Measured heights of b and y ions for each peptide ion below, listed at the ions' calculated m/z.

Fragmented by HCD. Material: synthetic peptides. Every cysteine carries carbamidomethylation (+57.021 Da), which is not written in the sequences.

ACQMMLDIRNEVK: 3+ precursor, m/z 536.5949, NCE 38
[
m/z 147.113 intensidad 940 = y1
m/z 232.075 intensidad 770 = b2
m/z 246.181 intensidad 660 = y2
m/z 323.188 intensidad 10 = y5^2+
m/z 360.134 intensidad 110 = b3
m/z 375.224 intensidad 30 = y3
m/z 379.730 intensidad 920 = y6^2+
m/z 437.243 intensidad 120 = y7^2+
m/z 489.267 intensidad 100 = y4
m/z 491.174 intensidad 60 = b4
m/z 493.785 intensidad 240 = y8^2+
m/z 559.305 intensidad 380 = y9^2+
m/z 624.826 intensidad 320 = y10^2+
m/z 645.368 intensidad 220 = y5
m/z 688.855 intensidad 60 = y11^2+
m/z 758.452 intensidad 1000 = y6
m/z 768.870 intensidad 20 = y12^2+
m/z 873.479 intensidad 560 = y7
m/z 986.563 intensidad 360 = y8
m/z 1117.603 intensidad 430 = y9
m/z 1248.644 intensidad 120 = y10
]

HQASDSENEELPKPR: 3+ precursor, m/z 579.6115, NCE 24
[
m/z 249.163 intensidad 210 = y4^2+
m/z 266.125 intensidad 350 = b2
m/z 272.172 intensidad 120 = y2
m/z 305.705 intensidad 180 = y5^2+
m/z 337.162 intensidad 50 = b3
m/z 370.227 intensidad 100 = y6^2+
m/z 434.748 intensidad 60 = y7^2+
m/z 435.173 intensidad 50 = b8^2+
m/z 491.769 intensidad 150 = y8^2+
m/z 497.319 intensidad 1000 = y4
m/z 499.694 intensidad 280 = b9^2+
m/z 539.221 intensidad 110 = b5
m/z 564.215 intensidad 250 = b10^2+
m/z 599.807 intensidad 120 = y10^2+
m/z 610.404 intensidad 220 = y5
m/z 620.757 intensidad 30 = b11^2+
m/z 626.253 intensidad 60 = b6
m/z 657.320 intensidad 20 = y11^2+
m/z 700.836 intensidad 150 = y12^2+
m/z 736.355 intensidad 980 = y13^2+
m/z 739.446 intensidad 180 = y6
m/z 755.295 intensidad 180 = b7
m/z 800.384 intensidad 460 = y14^2+
m/z 868.489 intensidad 70 = y7
m/z 869.338 intensidad 140 = b8
m/z 982.532 intensidad 30 = y8
m/z 998.381 intensidad 120 = b9
m/z 1127.424 intensidad 270 = b10
m/z 1240.508 intensidad 120 = b11
]

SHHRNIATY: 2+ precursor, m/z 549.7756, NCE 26
[
m/z 182.081 intensidad 160 = y1
m/z 225.098 intensidad 740 = b2
m/z 283.129 intensidad 370 = y2
m/z 373.196 intensidad 500 = b6^2+
m/z 408.715 intensidad 1000 = b7^2+
m/z 437.730 intensidad 120 = y7^2+
m/z 459.239 intensidad 980 = b8^2+
m/z 518.258 intensidad 100 = b4
m/z 737.394 intensidad 140 = y6
m/z 745.385 intensidad 190 = b6
m/z 816.422 intensidad 300 = b7
m/z 874.453 intensidad 980 = y7
]

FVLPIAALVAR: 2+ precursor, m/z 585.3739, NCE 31
[
m/z 175.119 intensidad 30 = y1
m/z 246.156 intensidad 20 = y2
m/z 247.144 intensidad 850 = b2
m/z 345.224 intensidad 30 = y3
m/z 360.228 intensidad 60 = b3
m/z 405.763 intensidad 580 = y8^2+
m/z 458.309 intensidad 50 = y4
m/z 462.305 intensidad 140 = y9^2+
m/z 529.346 intensidad 110 = y5
m/z 600.383 intensidad 360 = y6
m/z 713.467 intensidad 130 = y7
m/z 810.520 intensidad 1000 = y8
m/z 923.604 intensidad 180 = y9
m/z 924.592 intensidad 60 = b9
]

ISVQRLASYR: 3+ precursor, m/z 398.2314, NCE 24
[
m/z 201.123 intensidad 30 = b2
m/z 447.251 intensidad 60 = y7^2+
m/z 496.785 intensidad 290 = y8^2+
m/z 540.301 intensidad 1000 = y9^2+
]

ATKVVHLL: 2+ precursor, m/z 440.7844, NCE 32
[
m/z 132.102 intensidad 380 = y1
m/z 173.092 intensidad 320 = b2
m/z 245.186 intensidad 450 = y2
m/z 301.187 intensidad 70 = b3
m/z 318.695 intensidad 800 = b6^2+
m/z 354.742 intensidad 310 = y6^2+
m/z 375.237 intensidad 120 = b7^2+
m/z 382.245 intensidad 790 = y3
m/z 400.255 intensidad 260 = b4
m/z 405.266 intensidad 220 = y7^2+
m/z 481.313 intensidad 370 = y4
m/z 499.324 intensidad 240 = b5
m/z 580.382 intensidad 550 = y5
m/z 636.383 intensidad 1000 = b6
m/z 708.477 intensidad 440 = y6
m/z 809.524 intensidad 130 = y7
]

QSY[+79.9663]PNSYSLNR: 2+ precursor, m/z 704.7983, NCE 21
[
m/z 175.119 intensidad 90 = y1
m/z 216.098 intensidad 90 = b2
m/z 289.162 intensidad 200 = y2
m/z 402.246 intensidad 150 = y3
m/z 459.128 intensidad 260 = b3
m/z 475.738 intensidad 540 = y8^2+
m/z 489.278 intensidad 630 = y4
m/z 597.253 intensidad 220 = y9^2+
m/z 640.769 intensidad 100 = y10^2+
m/z 652.341 intensidad 300 = y5
m/z 739.373 intensidad 220 = y6
m/z 853.416 intensidad 60 = y7
m/z 920.319 intensidad 30 = b7
m/z 950.469 intensidad 1000 = y8
m/z 1193.499 intensidad 110 = y9
m/z 1280.531 intensidad 20 = y10
]

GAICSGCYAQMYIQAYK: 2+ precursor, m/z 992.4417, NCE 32
[
m/z 147.113 intensidad 320 = y1
m/z 242.150 intensidad 640 = b3
m/z 310.176 intensidad 470 = y2
m/z 381.213 intensidad 560 = y3
m/z 402.181 intensidad 110 = b4
m/z 509.272 intensidad 1000 = y4
m/z 546.234 intensidad 70 = b6
m/z 622.356 intensidad 600 = y5
m/z 785.419 intensidad 680 = y6
m/z 869.328 intensidad 70 = b8
m/z 871.870 intensidad 60 = y14^2+
m/z 916.460 intensidad 660 = y7
m/z 1044.518 intensidad 640 = y8
m/z 1068.424 intensidad 70 = b10
m/z 1115.555 intensidad 950 = y9
m/z 1278.619 intensidad 550 = y10
m/z 1438.649 intensidad 350 = y11
m/z 1495.671 intensidad 420 = y12
m/z 1582.703 intensidad 340 = y13
]

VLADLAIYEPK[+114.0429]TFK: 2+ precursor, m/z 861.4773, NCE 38
[
m/z 147.113 intensidad 90 = y1
m/z 213.160 intensidad 370 = b2
m/z 284.197 intensidad 90 = b3
m/z 294.181 intensidad 30 = y2
m/z 395.229 intensidad 120 = y3
m/z 399.224 intensidad 230 = b4
m/z 512.308 intensidad 60 = b5
m/z 570.308 intensidad 60 = y8^2+
m/z 637.367 intensidad 90 = y4
m/z 734.420 intensidad 1000 = y5
m/z 863.462 intensidad 100 = y6
m/z 1026.526 intensidad 230 = y7
m/z 1139.609 intensidad 150 = y8
m/z 1210.647 intensidad 90 = y9
]